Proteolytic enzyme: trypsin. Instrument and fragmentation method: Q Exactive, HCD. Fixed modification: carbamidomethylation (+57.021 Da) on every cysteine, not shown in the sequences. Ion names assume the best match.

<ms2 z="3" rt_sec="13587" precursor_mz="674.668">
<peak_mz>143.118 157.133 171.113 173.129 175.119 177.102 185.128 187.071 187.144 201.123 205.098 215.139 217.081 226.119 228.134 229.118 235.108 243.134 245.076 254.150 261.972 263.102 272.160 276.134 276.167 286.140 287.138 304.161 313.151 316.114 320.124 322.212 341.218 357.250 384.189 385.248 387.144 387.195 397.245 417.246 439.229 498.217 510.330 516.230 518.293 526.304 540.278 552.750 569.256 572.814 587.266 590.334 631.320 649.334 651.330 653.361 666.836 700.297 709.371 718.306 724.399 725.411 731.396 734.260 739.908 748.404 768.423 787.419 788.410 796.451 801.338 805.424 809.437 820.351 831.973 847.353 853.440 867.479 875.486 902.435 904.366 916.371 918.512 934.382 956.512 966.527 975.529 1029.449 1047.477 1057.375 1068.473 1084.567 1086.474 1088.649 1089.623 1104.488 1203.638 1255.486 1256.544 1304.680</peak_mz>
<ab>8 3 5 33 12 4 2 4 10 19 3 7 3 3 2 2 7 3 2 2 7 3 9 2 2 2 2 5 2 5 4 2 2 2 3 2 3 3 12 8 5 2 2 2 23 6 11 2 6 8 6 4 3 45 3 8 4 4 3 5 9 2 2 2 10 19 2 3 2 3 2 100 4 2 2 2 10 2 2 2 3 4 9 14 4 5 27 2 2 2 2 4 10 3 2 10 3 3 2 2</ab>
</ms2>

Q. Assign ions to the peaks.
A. 175.119 (y1), 304.161 (y2), 417.246 (y3), 518.293 (y4), 649.334 (y5), 748.404 (y6), 805.424 (y7), 918.512 (y8), 975.529 (y9), 1203.638 (y11), 1304.680 (y12), 201.123 (b2), 272.160 (b3), 516.230 (b5), 587.266 (b6), 718.306 (b7), 934.382 (b9), 1104.488 (b11), 287.138 (y2-NH3), 631.320 (y5-H2O), 787.419 (y7-H2O), 902.435 (y17-H2O++), 254.150 (b3-H2O), 498.217 (b5-H2O), 569.256 (b6-H2O), 700.297 (b7-H2O), 801.338 (b8-H2O), 916.371 (b9-H2O), 1029.449 (b10-H2O), 1086.474 (b11-H2O), 173.129 (a2), 143.118 (internal VA-CO), 171.113 (internal VA), 187.071 (internal AD), 187.144 (internal TL-CO), 215.139 (internal TL), 217.081 (internal TD), 228.134 (internal GIG), 229.118 (internal DL), 243.134 (internal LE), 245.076 (internal DE), 286.140 (internal VAD), 316.114 (internal ADE), 341.218 (internal LGIG)

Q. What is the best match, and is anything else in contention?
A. TVADEAMTDLGIGVMTLER
Confidence in the match: 99%
Not ruled out: -

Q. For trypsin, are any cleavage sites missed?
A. The peptide contains none.